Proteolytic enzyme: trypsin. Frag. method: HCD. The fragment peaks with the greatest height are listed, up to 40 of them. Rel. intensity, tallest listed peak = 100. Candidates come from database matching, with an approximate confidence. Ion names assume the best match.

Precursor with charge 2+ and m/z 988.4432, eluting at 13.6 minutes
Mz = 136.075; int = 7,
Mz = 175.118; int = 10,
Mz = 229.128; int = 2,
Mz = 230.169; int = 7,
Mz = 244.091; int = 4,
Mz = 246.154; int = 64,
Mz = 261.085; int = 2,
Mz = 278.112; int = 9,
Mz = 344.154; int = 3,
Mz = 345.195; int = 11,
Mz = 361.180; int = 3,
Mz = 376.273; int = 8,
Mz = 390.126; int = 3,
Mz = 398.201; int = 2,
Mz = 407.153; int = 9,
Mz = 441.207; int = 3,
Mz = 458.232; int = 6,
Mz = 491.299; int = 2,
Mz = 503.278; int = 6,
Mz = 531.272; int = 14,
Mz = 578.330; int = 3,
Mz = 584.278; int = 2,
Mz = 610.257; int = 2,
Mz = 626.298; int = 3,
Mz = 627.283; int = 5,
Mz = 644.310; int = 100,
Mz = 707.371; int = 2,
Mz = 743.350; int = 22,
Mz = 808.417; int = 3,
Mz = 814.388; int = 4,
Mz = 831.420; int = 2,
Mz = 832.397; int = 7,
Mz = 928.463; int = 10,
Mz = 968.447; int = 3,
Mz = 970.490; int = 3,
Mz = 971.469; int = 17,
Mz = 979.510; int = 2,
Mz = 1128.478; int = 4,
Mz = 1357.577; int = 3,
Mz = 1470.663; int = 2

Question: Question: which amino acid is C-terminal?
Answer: Lysine, written K.

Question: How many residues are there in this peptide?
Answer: The peptide has 14 residues.

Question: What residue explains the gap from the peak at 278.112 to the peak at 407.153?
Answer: The residue matching the gap of 129.041 is glutamate (E), residue mass 129.043.

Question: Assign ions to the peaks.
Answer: 136.075 is imm(Y); 230.169 is cleaved tag; 261.085 is b2-NH3; 278.112 is b2; 376.273 is y1; 390.126 is b3-NH3; 407.153 is b3; 491.299 is y2; 578.330 is y3; 707.371 is y4; 808.417 is y5; 968.447 is y6; 1128.478 is y7; 1357.577 is y9; 1470.663 is y10

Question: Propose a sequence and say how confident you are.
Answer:
* YNEVLTQC(+57.02)C(+57.02)TESDK(+229.16), probability 99%

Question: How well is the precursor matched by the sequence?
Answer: With a calculated m/z of 988.4506, the error comes to -7.5 ppm.

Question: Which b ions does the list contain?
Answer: b2 and b3.